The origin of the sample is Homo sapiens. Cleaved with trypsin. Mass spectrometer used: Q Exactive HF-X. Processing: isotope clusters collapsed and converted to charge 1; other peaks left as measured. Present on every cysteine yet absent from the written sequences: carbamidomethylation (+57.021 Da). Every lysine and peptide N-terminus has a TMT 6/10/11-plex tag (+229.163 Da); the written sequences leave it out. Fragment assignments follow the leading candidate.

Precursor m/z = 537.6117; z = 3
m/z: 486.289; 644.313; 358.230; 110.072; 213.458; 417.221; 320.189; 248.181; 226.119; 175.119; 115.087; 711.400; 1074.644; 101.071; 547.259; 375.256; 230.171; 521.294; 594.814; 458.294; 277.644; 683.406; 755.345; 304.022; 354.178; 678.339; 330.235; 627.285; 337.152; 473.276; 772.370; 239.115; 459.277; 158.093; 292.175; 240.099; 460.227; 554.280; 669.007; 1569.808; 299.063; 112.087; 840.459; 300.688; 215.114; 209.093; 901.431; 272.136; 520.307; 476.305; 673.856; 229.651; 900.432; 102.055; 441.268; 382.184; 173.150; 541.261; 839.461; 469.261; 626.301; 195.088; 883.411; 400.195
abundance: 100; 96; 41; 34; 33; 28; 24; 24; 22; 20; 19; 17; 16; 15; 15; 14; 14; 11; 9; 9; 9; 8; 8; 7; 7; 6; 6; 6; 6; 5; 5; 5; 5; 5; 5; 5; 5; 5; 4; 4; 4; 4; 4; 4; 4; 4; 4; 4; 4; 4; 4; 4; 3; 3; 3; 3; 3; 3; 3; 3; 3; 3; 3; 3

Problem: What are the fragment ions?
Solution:
- imm. Q, 101.071
- imm. R-NH3, 112.087
- y1-NH3, 158.093
- y1, 175.119
- int. QP, 226.119
- tag ion, 230.171
- y2-NH3, 272.136
- a1, 330.235
- int. QPQ, 354.178
- b1, 358.230
- a2, 458.294
- y4, 460.227
- b2-NH3, 469.261
- b2, 486.289
- y5, 547.259
- y6-H2O, 626.301
- y6-NH3, 627.285
- y6, 644.313
- a4, 683.406
- b4, 711.400
- y7-NH3, 755.345
- y7, 772.370
- b5, 839.461
- y8-NH3, 883.411
- y8, 900.432
- y8 iso1, 901.431

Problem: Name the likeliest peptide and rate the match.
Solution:
#1 QQPQQQPSGNNR: secure

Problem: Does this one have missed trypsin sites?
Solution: None.

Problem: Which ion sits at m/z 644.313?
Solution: The annotation at m/z 644.313 is y6, which stands for the last 6 residues (PSGNNR), charge 1+.